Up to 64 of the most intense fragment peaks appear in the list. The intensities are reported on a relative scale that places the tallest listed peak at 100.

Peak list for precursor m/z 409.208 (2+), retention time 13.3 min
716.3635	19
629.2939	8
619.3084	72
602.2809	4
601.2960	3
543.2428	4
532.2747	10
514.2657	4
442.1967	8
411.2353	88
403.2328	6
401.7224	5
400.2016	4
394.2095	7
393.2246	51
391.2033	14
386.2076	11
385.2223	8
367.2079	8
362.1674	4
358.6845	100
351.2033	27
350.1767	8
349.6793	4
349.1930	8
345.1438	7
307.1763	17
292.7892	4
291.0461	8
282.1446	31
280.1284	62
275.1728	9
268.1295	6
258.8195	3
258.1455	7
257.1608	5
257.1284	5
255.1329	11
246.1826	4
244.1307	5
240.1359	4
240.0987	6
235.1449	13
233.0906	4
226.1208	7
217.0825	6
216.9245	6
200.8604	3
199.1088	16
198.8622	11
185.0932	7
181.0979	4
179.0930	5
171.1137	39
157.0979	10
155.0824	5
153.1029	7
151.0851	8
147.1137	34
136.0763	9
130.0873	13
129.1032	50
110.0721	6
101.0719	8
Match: TPSEQQK, confident, 99%
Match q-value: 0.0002 | From protein: F1F0 ATP synthase subunit g (ATP20, Q59M30) | Residues: 60-66 | Taxon: Candida albicans | Precursor neutral mass: 816.401 Da
Peak assignments:
  101.0719 immonium Q
  129.1032 y1-H2O
  130.0873 y1-NH3
  147.1137 y1
  171.1137 a2
  181.0979 b2-H2O
  199.1088 b2
  257.1608 y2-H2O
  258.1455 a3
  268.1295 b3-H2O
  275.1728 y2
  345.1438 internal SEQ
  349.6793 y6-H2O 2+
  358.6845 y6 2+
  385.2223 y3-H2O
  386.2076 y3-NH3
  400.2016 prec-H2O 2+
  403.2328 y3
  442.1967 internal PSEQ
  514.2657 y4-H2O
  532.2747 y4
  543.2428 b5
  601.2960 y5-H2O
  602.2809 y5-NH3
  619.3084 y5
  716.3635 y6

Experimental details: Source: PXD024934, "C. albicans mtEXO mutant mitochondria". The sample is from Candida albicans. Experimental condition: material: isolated mitochondria; extract: FASP trypsin digest. The digestion used trypsin. Instrument: LTQ Orbitrap Elite; fragmentation: HCD.